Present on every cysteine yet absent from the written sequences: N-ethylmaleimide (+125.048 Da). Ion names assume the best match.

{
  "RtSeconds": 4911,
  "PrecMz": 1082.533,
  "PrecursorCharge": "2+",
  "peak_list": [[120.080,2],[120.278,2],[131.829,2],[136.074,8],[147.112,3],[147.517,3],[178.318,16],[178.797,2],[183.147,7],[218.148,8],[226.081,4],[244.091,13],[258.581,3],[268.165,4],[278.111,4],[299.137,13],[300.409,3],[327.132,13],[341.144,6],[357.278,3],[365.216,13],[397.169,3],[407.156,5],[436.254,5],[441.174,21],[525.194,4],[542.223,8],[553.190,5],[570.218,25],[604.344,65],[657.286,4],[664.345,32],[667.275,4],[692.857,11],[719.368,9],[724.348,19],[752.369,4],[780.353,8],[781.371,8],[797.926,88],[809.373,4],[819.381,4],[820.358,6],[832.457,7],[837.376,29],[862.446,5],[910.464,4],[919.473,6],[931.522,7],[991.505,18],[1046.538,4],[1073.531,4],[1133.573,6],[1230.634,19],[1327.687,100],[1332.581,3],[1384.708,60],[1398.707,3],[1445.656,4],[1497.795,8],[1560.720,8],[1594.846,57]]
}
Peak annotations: y1 at 147.112; y2 at 218.148; y3 at 365.216; y4 at 436.254; y6 at 604.344; y7 at 719.368; y8 at 832.457; y9 at 931.522; y10 at 1046.538; y11 at 1133.573; y12 at 1230.634; y13 at 1327.687; y13^2+ at 664.345; y14 at 1384.708; y14^2+ at 692.857; y15 at 1497.795; y16 at 1594.846; y16^2+ at 797.926; y17^2+ at 862.446; y18^2+ at 919.473; b2 at 327.132; b3 at 441.174; b4 at 570.218; b5 at 667.275; b6 at 780.353; b7 at 837.376; b14 at 1560.720; y18-H2O^2+ at 910.464; b4-NH3 at 553.190; b7-NH3 at 820.358; a2 at 299.137; a4 at 542.223; parent-H2O^2+ at 1073.531; NE-H2O internal at 226.081; NE internal at 244.091; PLG internal at 268.165; YN internal at 278.111; NEP internal at 341.144; PPSD internal at 397.169; YNE internal at 407.156; immonium F at 120.080; immonium Y at 136.074
Leading candidate: YYNEPLGPPSDVLDPAAFAK, probability 0.99
Modified residues: none | Calculated mass: 2163.0524 Da | Bonds covered: 17 of 19 | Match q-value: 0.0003 | Observed mass: 2163.051 Da

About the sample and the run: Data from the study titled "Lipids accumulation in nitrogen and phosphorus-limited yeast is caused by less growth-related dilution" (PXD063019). Organisms in this study: Yarrowia lipolytica and Rhodotorula toruloides. Conditions of this sample: strain: IFO0880; material: cells; method: label-free data-dependent acquisition, Orbitrap Fusion Lumos. Digest: trypsin. Tandem mass spectra were obtained by HCD.